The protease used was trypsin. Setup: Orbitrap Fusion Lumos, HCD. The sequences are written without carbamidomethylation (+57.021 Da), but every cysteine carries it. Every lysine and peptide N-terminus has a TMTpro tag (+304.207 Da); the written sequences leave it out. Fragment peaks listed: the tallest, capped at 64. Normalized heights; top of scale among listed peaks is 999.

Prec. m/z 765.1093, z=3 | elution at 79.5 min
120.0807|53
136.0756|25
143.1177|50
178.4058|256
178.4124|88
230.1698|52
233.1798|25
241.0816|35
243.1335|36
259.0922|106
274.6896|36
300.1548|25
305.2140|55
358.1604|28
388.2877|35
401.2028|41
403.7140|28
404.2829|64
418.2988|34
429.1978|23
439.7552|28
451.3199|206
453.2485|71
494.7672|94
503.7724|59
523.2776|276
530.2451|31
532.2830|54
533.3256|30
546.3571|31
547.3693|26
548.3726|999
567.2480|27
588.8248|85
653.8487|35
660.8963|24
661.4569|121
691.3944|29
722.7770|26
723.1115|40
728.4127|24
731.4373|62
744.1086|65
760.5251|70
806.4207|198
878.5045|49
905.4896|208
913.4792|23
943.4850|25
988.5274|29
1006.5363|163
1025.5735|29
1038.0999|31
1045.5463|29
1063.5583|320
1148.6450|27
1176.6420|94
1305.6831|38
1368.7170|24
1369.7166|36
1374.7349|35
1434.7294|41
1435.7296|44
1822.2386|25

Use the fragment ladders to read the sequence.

A neutral mass of 2292.306 Da follows from the precursor at m/z 765.1093 with charge 3+.

y series, C-terminal end first, starting from the mass of water plus a proton (19.018):
y1 451.3199: +432.3021 = K(+304.21)
y2 548.3726: +97.0527 = P
y3 661.4569: +113.0843 = L/I
y4 760.5251: +99.0682 = V
MH+ exceeds the last y ion by 1532.79, corresponding to residues left unassigned

For the b series, read from the N-terminus and start from a proton (1.007):
b1 404.2829: +403.2756 = V with the terminal +304.21
b2 533.3256: +129.0427 = E
b4 691.3944: +158.0688 = a gap (could be A + S, or G + T, in either order)
b5 806.4207: +115.0263 = D
b6 905.4896: +99.0689 = V
b7 1006.5363: +101.0467 = T
b8 1063.5583: +57.0220 = G
b9 1176.6420: +113.0837 = L/I
b10 1305.6831: +129.0411 = E
b11 1434.7294: +129.0463 = E

Across the two ladders, b 1434.7294 to the complement of y 760.5251: 99.07 = V

What the steps support is VE[158.0688 Da]DVTGLEEVVLPK; they leave the rest open. Mass does not tell L from I, so L stands for either.

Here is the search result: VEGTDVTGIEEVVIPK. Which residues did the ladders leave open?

GT accounts for the 158.0688 gap (calc. 158.069).
The peptide's calculated mass is 2292.307 Da.

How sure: 0.99
Ions assigned: y1 = 451.3199, y2 = 548.3726, y2²⁺ = 274.6896, y3 = 661.4569, y4 = 760.5251, b1 = 404.2829, b2 = 533.3256, b4 = 691.3944, b5 = 806.4207, b6 = 905.4896, b7 = 1006.5363, b8 = 1063.5583, b9 = 1176.6420, b10 = 1305.6831, b11 = 1434.7294, b7-H2O = 988.5274, b8-H2O = 1045.5463, a9 = 1148.6450, EE-H2O internal = 241.0816, IE internal = 243.1335, EE internal = 259.0922, GIE internal = 300.1548, EEV internal = 358.1604, TGIE internal = 401.2028, GIEE internal = 429.1978, whole tag = 305.2140, b11 iso1 = 1435.7296